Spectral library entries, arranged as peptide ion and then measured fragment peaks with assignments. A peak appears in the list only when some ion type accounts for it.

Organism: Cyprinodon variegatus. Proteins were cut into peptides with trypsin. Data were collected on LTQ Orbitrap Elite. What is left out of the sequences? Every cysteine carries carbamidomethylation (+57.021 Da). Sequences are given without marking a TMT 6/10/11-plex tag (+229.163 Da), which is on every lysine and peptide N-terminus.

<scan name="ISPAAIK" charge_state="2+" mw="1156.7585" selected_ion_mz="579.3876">
<peak_mz>230.170 315.259 343.254 376.276 402.292 430.287 489.360 560.396 598.375 631.435 641.419 669.413 728.486 754.503 782.497 815.519 1157.767</peak_mz>
<relInt>999 286 220 227 59 124 98 109 82 45 40 113 183 18 27 258 271</relInt>
<annotation>"whole tag" "a1" "b1" "y1" "a2" "b2" "y2" "y3" "b4" "y4" "a5" "b5" "y5" "a6" "b6" "y6" "parent"</annotation>
</scan>
Confidence in the match: highly likely

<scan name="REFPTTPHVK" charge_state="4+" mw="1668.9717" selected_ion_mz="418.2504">
<peak_mz>110.071 112.087 120.081 193.640 207.125 230.170 235.120 355.233 359.248 376.276 475.344 487.319 498.288 515.314 529.796 612.404 634.387 645.357 662.383 709.461 759.437 832.488 842.472 860.487 933.535 943.520 961.526 1040.575</peak_mz>
<relInt>263 22 153 37 82 393 88 45 20 716 779 173 126 127 39 347 191 174 662 31 152 693 403 823 999 395 726 141</relInt>
<annotation>"Imm-H" "Imm-R-NH3" "Imm-F" "b1 2+" "PH-CO internal" "whole tag" "PH internal" "y4 2+" "y1-NH3" "y1" "y2" "a2" "b2-NH3" "b2" "b7 2+" "y3" "a3" "b3-NH3" "b3" "y4" "b4" "a5" "b5-H2O" "b5" "a6" "b6-H2O" "b6" "b7-H2O"</annotation>
</scan>
Confidence in the match: almost certain